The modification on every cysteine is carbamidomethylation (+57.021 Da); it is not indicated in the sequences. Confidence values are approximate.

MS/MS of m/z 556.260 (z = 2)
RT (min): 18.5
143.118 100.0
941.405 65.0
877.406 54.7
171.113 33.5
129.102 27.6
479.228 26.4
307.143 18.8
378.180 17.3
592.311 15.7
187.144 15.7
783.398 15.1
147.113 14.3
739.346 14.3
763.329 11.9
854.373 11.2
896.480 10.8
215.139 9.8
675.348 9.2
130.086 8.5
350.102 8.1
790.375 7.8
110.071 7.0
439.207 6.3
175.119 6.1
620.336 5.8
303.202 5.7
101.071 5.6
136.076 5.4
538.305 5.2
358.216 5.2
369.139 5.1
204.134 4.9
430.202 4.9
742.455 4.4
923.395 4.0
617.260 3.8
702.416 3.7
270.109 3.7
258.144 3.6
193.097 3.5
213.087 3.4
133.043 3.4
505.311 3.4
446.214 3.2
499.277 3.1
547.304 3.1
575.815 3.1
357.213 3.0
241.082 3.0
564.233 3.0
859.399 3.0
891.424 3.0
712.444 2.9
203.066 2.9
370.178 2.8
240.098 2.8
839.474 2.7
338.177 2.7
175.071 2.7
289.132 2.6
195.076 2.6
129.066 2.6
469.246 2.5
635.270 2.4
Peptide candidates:
  AVSDM(+15.99)LTACK (prob. 99%)
PTMs: oxidation on M5; Chemical formula: C44H78N12O17S2; Cleavages seen: 8 of 9; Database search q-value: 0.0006; Protein: Talin-2 (TLN2, Q9Y4G6); Species: Homo sapiens; Observed mass: 1110.505 Da; Order taken from the database: A1-V2
Fragment matches:
147.11 y1
307.14 y2
378.18 y3
479.23 y4
592.31 y5
739.35 y6
370.18 y6++
854.37 y7
941.41 y8
171.11 b2
258.14 b3
129.10 y1-H2O
130.09 y1-NH3
289.13 y2-H2O
675.35 y6-CH4SO
338.18 y6-CH4SO++
790.38 y7-CH4SO
877.41 y8-CH4SO
923.40 y8-H2O
143.12 a2
175.07 int SD-CO
187.14 int LT-CO
203.07 int SD
215.14 int LT
350.10 int SDM(+15.99)
133.04 Imm-C(cam)

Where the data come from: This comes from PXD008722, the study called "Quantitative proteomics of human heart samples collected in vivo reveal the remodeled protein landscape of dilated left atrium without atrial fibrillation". Sample source (organism): Homo sapiens. Conditions of this sample: material: right atrium biopsy; clinical group: mitral valve regurgitation; fraction: 11. Enzyme: trypsin. Spectra from Q Exactive, fragmentation method HCD.